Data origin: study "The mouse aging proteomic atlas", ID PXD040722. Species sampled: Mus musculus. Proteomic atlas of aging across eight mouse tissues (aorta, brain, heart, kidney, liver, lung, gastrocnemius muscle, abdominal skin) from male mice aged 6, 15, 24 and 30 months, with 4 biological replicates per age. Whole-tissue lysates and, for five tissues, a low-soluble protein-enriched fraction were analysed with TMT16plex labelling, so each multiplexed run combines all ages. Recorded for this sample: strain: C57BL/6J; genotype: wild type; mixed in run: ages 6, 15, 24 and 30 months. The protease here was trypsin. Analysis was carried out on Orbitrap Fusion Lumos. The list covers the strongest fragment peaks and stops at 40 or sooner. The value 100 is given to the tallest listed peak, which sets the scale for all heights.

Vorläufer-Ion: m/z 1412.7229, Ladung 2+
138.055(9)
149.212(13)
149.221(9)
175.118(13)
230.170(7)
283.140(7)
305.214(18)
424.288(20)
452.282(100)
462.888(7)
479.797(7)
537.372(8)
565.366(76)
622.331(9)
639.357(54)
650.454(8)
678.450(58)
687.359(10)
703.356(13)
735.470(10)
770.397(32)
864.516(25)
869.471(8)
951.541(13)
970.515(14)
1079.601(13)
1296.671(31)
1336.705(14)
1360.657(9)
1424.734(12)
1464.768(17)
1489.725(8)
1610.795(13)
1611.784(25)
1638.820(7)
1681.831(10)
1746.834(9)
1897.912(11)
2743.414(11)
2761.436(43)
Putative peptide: [TMTpro]-FIIGESQAGEQPTQTVMPGQVM[Oxidation]R
Confidence in the match: possible
Next best: [TMTpro]-FIIGESQAGEQPTQTVM[Oxidation]PGQVMR (possible)
The fragments leave the site open.
Ions assigned under the best match:
175.118: y1
283.140: internal PGQ
305.214: intact tag
424.288: a1
452.282: b1
537.372: a2
565.366: b2
639.357: y6-CH4SO
650.454: a3
678.450: b3
703.356: y6
735.470: b4
770.397: y7-CH4SO
864.516: b5
869.471: y8-CH4SO
951.541: b6
970.515: y9-CH4SO
1079.601: b7
1296.671: y12-CH4SO
1336.705: b10
1360.657: y12
1424.734: y13-CH4SO
1464.768: b11
1610.795: y15-CH4SO
1681.831: y16-CH4SO